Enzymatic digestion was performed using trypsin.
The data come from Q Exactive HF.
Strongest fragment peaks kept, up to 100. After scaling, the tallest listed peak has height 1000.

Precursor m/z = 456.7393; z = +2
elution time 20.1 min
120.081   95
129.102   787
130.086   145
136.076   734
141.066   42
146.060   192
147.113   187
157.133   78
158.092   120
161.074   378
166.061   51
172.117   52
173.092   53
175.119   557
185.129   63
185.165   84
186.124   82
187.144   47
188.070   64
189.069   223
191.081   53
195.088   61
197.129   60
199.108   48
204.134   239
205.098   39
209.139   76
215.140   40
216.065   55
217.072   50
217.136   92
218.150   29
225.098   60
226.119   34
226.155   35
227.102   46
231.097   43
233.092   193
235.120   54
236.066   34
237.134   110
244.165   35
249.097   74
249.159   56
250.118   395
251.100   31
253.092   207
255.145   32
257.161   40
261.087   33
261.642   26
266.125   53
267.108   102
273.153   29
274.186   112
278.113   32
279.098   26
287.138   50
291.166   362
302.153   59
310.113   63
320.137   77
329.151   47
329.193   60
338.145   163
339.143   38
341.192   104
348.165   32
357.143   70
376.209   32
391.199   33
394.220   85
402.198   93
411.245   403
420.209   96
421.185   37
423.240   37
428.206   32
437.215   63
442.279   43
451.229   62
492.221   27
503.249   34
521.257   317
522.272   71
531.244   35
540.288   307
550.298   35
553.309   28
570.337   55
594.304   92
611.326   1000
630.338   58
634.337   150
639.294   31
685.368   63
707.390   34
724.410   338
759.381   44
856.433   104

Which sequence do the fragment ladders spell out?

A neutral mass of 911.464 Da follows from the precursor at m/z 456.7393 with charge 2+.

y ladder (C-terminus first), start = water + proton (19.018):
y1 175.119: +156.101 = R
y2 274.186: +99.067 = V
y3 411.245: +137.059 = H
y4 540.288: +129.043 = E
y5 611.326: +71.038 = A
y6 724.410: +113.084 = L/I
End of the y ladder to MH+: 188.06 = tentatively G + M, or S + T, order unknown

With a proton (1.007) as the starting point, the b ladder from the N-terminus reads:
b2 189.069: +188.062 = tentatively G + M, or S + T, order unknown
b3 302.153: +113.084 = L/I
b? 639.294: +337.141 = an unread stretch
Delta (MH+ - H2O - last b): 255.17 = tentatively R + V, order unknown

Partial sequence: <gap 188.062>LAEHVR. L stands for leucine or isoleucine, which have the same mass.

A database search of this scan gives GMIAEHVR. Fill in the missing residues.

GM accounts for the 188.062 gap (calc. 188.062).
Total: 911.465 Da calculated, 911.464 Da from the precursor.

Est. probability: 0.99
Annotated peaks: 175.12 y1, 274.19 y2, 411.25 y3, 540.29 y4, 611.33 y5, 724.41 y6, 189.07 b2, 302.15 b3, 639.29 b6, 158.09 y1-NH3, 257.16 y2-NH3, 394.22 y3-NH3, 522.27 y4-H2O, 261.64 y4-H2O++, 594.30 y5-NH3, 707.39 y6-NH3, 161.07 a2, 320.14 internal AEH-H2O, 338.15 internal AEH, 437.22 internal AEHV, 451.23 internal IAEH
Likely interfering peptide: NYITESGK (2+, m/z 456.23): 147.11 y1, 204.13 y2, 278.11 b2, 291.17 y3, 391.20 b3, 420.21 y4, 521.26 y5, 634.34 y6